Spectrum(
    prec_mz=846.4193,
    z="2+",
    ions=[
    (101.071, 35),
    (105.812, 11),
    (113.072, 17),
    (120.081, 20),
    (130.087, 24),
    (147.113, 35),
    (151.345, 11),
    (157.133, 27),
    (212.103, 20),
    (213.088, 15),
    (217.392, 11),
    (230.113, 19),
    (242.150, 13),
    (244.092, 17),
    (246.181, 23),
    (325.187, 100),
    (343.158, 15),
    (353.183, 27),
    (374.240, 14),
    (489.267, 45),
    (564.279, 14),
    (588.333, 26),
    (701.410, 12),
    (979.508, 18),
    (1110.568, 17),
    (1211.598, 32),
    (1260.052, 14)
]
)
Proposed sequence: [Gln->pyro-Glu]-QGAIQTMDYLVDQVK, probability 0.99
Monoisotopic mass: 1690.8236 Da | Precursor error: +0.3 ppm | Explained intensity: 73% | Bond coverage: 8 of 14 | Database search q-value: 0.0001 | Observed mass: 1690.824 Da | Order taken from the database: Q1-I4, T6-M7, D8-L10
Marked peaks: 147.113 (y1+), 246.181 (y2+), 374.240 (y3+), 489.267 (y4+), 588.333 (y5+), 979.508 (y8+), 1211.598 (y10+), 353.183 (b4+), 130.087 (y1-NH3+), 564.279 (b6-H2O+), 212.103 (a3+), 325.187 (a4+), 230.113 (int. QT), 242.150 (int. IQ), 244.092 (int. DQ), 101.071 (Imm-Q)

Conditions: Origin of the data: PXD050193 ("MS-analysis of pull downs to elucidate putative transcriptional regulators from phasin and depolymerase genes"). Origin (species): Cupriavidus necator H16. Sample details: strain: Re2058/pCB113 (derived from H16); material: promoter pull-down eluate from crude protein extract; medium: mineral salts medium with canola oil and urea; treatment: promoter DNA pull-down. The proteins had been digested by trypsin. Which instrument? Q Exactive HF. Charge deconvolution was applied to those fragments whose charge was readable.